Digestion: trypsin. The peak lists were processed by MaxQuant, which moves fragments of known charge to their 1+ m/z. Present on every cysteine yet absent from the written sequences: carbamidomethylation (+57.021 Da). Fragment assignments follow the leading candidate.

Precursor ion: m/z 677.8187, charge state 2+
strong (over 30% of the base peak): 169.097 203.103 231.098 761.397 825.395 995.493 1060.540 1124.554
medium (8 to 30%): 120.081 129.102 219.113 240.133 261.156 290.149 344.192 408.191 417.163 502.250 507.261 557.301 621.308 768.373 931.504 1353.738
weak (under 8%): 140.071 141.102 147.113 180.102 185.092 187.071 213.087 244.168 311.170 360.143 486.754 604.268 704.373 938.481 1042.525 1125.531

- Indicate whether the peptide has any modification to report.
  Yes, this peptide carries oxidation on M10.

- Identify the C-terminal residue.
  It is lysine (K).

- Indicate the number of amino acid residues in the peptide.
  Its length is 13 residues.

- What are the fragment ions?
  147.113 is y1+ +K; 261.156 is y3+ +GG; 408.191 is y4+ +M(+15.99); 507.261 is y5+ +V; 621.308 is y6+ +N; 768.373 is y7+ +F; 825.395 is y8+ +G; 938.481 is y9+ +L; 995.493 is y10+ +G; 1124.554 is y11+ +E; 231.098 is b2+ +TE; 360.143 is b3+ +E; 417.163 is b4+ +G; 129.102 is y1-H2O+; 344.192 is y4-CH4SO+; 704.373 is y7-CH4SO+; 761.397 is y8-CH4SO+; 931.504 is y10-CH4SO+; 1060.540 is y11-CH4SO+; 213.087 is b2-H2O+; 203.103 is a2+; 187.071 is internal EG; 120.081 is immonium F

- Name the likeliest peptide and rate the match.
  1) TEEGLGFNVM(+15.99)GGK - 99%

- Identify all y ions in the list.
  y1, y3, y4, y5, y6, y7, y8, y9, y10 and y11.

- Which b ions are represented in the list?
  b2, b3 and b4.